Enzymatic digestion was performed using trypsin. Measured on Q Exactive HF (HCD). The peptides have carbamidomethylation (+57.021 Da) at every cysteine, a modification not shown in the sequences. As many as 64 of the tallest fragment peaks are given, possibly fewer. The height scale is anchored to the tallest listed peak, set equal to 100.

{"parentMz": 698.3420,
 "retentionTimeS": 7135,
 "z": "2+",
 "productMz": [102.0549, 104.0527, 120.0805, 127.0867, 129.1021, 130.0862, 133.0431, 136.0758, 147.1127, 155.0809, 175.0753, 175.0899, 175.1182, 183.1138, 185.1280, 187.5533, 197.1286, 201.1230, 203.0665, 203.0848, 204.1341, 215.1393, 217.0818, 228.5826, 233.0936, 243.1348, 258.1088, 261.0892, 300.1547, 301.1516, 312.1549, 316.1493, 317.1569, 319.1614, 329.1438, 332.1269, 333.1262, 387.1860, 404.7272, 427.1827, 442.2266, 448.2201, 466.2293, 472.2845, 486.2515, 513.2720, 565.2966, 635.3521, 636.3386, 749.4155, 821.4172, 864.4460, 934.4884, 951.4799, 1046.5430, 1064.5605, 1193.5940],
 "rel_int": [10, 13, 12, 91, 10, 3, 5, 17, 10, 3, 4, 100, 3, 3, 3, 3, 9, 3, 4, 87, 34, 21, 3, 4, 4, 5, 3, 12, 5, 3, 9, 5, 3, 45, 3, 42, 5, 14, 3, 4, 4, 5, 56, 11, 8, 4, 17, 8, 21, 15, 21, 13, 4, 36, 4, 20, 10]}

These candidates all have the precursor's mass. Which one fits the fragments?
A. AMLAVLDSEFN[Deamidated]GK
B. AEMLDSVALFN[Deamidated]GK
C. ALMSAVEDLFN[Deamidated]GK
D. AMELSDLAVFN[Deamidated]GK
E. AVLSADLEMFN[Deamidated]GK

Select D (AMELSDLAVFN[Deamidated]GK).

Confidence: 99%
Assignments: 147.1127 is y1 +K, 204.1341 is y2 +G, 319.1614 is y3 +N[Deamidated], 466.2293 is y4 +F, 565.2966 is y5 +V, 636.3386 is y6 +A, 749.4155 is y7 +L, 864.4460 is y8 +D, 951.4799 is y9 +S, 1064.5605 is y10 +L, 1193.5940 is y11 +E, 203.0848 is b2 +AM, 332.1269 is b3 +E, 129.1021 is y1-H2O, 130.0862 is y1-NH3, 301.1516 is y3-H2O, 448.2201 is y4-H2O, 1046.5430 is y10-H2O, 175.0899 is a2, 183.1138 is LS-H2O internal, 185.1280 is LA internal, 201.1230 is LS internal, 203.0665 is SD internal, 215.1393 is EL-CO internal, 233.0936 is ME-CO internal, 243.1348 is EL internal, 261.0892 is ME internal, 300.1547 is DLA internal, 316.1493 is LSD internal, 387.1860 is SDLA internal, 102.0549 is imm. E, 104.0527 is imm. M, 120.0805 is imm. F